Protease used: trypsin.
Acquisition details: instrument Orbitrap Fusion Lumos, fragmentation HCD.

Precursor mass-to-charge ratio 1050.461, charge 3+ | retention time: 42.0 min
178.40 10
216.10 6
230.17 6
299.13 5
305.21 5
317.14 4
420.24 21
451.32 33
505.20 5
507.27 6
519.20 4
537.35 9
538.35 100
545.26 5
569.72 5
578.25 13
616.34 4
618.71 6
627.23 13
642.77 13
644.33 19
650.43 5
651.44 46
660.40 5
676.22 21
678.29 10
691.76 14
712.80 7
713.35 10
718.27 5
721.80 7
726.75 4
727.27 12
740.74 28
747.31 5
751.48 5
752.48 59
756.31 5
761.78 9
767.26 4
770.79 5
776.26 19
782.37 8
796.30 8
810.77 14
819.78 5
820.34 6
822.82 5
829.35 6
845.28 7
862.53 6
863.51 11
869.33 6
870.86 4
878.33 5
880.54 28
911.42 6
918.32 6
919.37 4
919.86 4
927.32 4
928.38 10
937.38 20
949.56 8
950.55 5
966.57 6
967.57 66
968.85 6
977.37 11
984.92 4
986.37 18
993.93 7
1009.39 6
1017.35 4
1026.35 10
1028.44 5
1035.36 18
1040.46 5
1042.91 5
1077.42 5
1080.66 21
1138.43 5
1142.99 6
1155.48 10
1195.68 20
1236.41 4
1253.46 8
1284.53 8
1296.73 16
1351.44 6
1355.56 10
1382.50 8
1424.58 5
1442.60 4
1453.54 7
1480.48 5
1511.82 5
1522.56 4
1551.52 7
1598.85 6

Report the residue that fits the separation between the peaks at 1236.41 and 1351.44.
The spacing of 115.03 matches aspartate (D), whose residue mass is 115.03.

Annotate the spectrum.
m/z 451.32: y1 +K[TMTpro]
m/z 538.35: y2 +S
m/z 651.44: y3 +I
m/z 752.48: y4 +T
m/z 880.54: y5 +Q
m/z 967.57: y6 +S
m/z 1080.66: y7 +L
m/z 1195.68: y8 +D
m/z 1296.73: y9 +T
m/z 1511.82: y11 +SQ
m/z 1598.85: y12 +S
m/z 420.24: b1 +[TMTpro]-D
m/z 507.27: b2 +S
m/z 644.33: b3 +H
m/z 1236.41: b7
m/z 618.71: b7(2+)
m/z 1351.44: b8 +D
m/z 676.22: b8(2+)
m/z 1480.48: b9 +E
m/z 740.74: b9(2+)
m/z 1551.52: b10 +A
m/z 776.26: b10(2+)
m/z 819.78: b11(2+) +S
m/z 927.32: b13(2+) +SQ
m/z 1035.36: b15(2+) +TD
m/z 862.53: y5-H2O
m/z 863.51: y5-NH3
m/z 949.56: y6-H2O
m/z 950.55: y6-NH3
m/z 713.35: b4-H3PO4
m/z 1009.39: b6-H3PO4
m/z 505.20: b6-H3PO4(2+)
m/z 1138.43: b7-H3PO4
m/z 569.72: b7-H3PO4(2+)
m/z 1253.46: b8-H3PO4
m/z 627.23: b8-H3PO4(2+)
m/z 1382.50: b9-H3PO4
m/z 691.76: b9-H3PO4(2+)
m/z 1453.54: b10-H3PO4
m/z 727.27: b10-H3PO4(2+)
m/z 767.26: b10-H2O(2+)
m/z 770.79: b11-H3PO4(2+)
m/z 810.77: b11-H2O(2+)
m/z 878.33: b13-H3PO4(2+)
m/z 918.32: b13-H2O(2+)
m/z 968.85: b14-H2O(2+)
m/z 986.37: b15-H3PO4(2+)
m/z 1026.35: b15-H2O(2+)
m/z 1042.91: b16-H3PO4(2+)
m/z 616.34: a3
m/z 216.10: internal SQ
m/z 299.13: internal SQT-H2O
m/z 317.14: internal SQT
m/z 305.21: cleaved tag

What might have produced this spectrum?
#1 [TMTpro]-DSHS[Phospho]S[Phospho]EEDEASSQTDLSQTISK[TMTpro] - very high

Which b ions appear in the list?
b1, b2, b3, b7, b8, b9, b10, b11, b13 and b15.